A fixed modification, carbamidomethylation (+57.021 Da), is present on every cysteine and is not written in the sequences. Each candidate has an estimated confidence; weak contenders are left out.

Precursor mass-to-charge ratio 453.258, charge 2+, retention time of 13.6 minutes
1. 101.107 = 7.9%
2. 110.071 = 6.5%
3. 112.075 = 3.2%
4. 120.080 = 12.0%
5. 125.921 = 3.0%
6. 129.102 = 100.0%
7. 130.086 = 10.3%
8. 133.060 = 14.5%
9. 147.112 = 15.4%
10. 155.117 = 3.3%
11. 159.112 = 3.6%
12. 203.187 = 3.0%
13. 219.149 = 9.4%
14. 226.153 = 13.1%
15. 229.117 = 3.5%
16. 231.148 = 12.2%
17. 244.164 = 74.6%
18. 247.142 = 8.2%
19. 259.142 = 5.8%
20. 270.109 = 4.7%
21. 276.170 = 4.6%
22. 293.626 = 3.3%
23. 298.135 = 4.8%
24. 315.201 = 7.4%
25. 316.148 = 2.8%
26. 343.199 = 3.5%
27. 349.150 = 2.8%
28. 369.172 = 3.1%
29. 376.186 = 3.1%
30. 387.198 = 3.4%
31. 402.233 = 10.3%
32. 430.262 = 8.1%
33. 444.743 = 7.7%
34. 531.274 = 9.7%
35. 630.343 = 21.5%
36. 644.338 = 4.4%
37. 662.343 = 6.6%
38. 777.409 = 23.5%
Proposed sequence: no confident match
Precursor neutral mass: 904.501 Da

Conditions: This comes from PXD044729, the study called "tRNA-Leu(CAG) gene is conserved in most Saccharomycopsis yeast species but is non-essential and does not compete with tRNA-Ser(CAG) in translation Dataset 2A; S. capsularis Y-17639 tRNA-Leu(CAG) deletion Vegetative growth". Sample species: Saccharomycopsis capsularis. Proteins were proteolysed with trypsin. Instrument and fragmentation method: Q Exactive, HCD.